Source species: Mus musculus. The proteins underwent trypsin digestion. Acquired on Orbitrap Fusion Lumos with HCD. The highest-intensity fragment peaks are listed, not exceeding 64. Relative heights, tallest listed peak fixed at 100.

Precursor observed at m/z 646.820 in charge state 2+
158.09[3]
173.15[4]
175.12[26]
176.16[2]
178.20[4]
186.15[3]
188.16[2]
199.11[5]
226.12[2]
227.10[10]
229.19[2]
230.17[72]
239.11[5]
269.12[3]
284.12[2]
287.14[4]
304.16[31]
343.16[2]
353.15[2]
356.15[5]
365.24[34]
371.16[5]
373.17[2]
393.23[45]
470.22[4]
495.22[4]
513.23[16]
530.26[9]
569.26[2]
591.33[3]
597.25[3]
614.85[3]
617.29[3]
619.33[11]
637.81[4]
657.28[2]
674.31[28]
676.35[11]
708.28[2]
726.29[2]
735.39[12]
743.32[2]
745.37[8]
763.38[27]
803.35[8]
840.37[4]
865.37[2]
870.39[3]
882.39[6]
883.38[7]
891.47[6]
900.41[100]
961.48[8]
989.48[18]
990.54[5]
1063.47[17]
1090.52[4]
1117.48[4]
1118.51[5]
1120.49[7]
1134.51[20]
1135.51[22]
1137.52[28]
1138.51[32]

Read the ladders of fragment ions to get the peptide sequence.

Given a precursor m/z of 646.820 and a charge of 2+, the neutral mass equals 1291.625 Da.

The y series is read from the C-terminus and starts from water plus a proton (19.018):
y1 175.12: +156.10 = R
y2 304.16: +129.04 = E
y4 530.26: +226.10 = possibly E + P (order not shown)
y5 617.29: +87.03 = S
y6 674.31: +57.02 = G
y7 803.35: +129.04 = E
y8 900.41: +97.06 = P
Remaining mass between the last y ion and MH+: 392.22 = Y with the terminal +229.16

For the b series, read from the N-terminus and start from a proton (1.007):
b1 393.23: +392.22 = Y with the terminal +229.16
b3 619.33: +226.10 = possibly E + P (order not shown)
b4 676.35: +57.02 = G
b5 763.38: +87.03 = S
b7 989.48: +226.10 = possibly E + P (order not shown)
b8 1118.51: +129.03 = E
MH+ less water exceeds the last b ion by 156.11, corresponding to R

These steps get as far as (tmt)-YPEGS(226.10 Da)ER, leaving the gaps open.

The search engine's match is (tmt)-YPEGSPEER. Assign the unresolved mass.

226.10 Da is PE, whose residues add up to 226.095.
Whole peptide: calculated 1291.625 Da, measured 1291.625.

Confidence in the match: confident, 99%
Ion assignments: y1-17 = 158.09, y1 = 175.12, internal PE-28 = 199.11, internal PE = 227.10, cleaved tag = 230.17, internal PEG = 284.12, y2-17 = 287.14, y2 = 304.16, internal PEE = 356.15, a1 = 365.24, internal PEGS = 371.16, b1 = 393.23, y4-17 = 513.23, y4 = 530.26, a3 = 591.33, internal PEGSPE = 597.25, y5 = 617.29, b3 = 619.33, precursor-18(2+) = 637.81, y6-17 = 657.28, y6 = 674.31, b4 = 676.35, a5 = 735.39, b5-18 = 745.37, b5 = 763.38, y7 = 803.35, y8-18 = 882.39, y8-17 = 883.38, y8 = 900.41, a7 = 961.48, b7 = 989.48, a8 = 1090.52, b8 = 1118.51